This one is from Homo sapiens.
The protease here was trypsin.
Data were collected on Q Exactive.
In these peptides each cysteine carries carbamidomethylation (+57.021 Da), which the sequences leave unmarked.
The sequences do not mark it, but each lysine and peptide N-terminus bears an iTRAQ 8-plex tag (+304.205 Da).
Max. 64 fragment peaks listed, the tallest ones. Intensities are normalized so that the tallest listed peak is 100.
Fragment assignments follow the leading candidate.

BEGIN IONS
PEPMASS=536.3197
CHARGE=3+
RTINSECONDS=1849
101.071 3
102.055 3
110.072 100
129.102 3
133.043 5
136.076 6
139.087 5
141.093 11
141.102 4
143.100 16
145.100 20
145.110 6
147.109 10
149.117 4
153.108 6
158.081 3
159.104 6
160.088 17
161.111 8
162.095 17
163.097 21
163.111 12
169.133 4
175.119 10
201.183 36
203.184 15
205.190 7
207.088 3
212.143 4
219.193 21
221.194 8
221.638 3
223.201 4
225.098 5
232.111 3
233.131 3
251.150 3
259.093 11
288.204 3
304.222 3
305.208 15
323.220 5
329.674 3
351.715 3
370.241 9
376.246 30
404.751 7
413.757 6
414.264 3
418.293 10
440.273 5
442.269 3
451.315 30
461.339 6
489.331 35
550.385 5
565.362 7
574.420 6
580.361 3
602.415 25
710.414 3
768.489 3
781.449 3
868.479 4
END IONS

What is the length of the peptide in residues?
It contains 9 residues.

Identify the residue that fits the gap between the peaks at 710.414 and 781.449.
The peaks are 71.035 apart, matching alanine (A) with residue mass 71.037.

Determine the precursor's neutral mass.
1605.937 Da, where the mass equals 3 times (m/z − 1.00728).

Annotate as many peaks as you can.
110.07 (H immonium), 489.33 (b2), 451.32 (y1), 376.25 (b1), 602.42 (b3), 305.21 (cleaved tag), 370.24 (b4++), 404.75 (b5-H2O++), 461.34 (a2), 574.42 (a3), 413.76 (b5++), 225.10 (internal HS), 550.39 (y2), 440.27 (b6-H2O++), 133.04 (C(cam) immonium), 868.48 (y5), 710.41 (y3), 207.09 (internal HS-H2O), 781.45 (y4), 251.15 (internal IH)

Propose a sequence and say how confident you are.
{"ALIHSACVK": 0.99}

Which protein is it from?
Quinone oxidoreductase (CRYZ, Q08257), residues 139 to 147.

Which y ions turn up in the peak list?
y1, y2, y3, y4 and y5.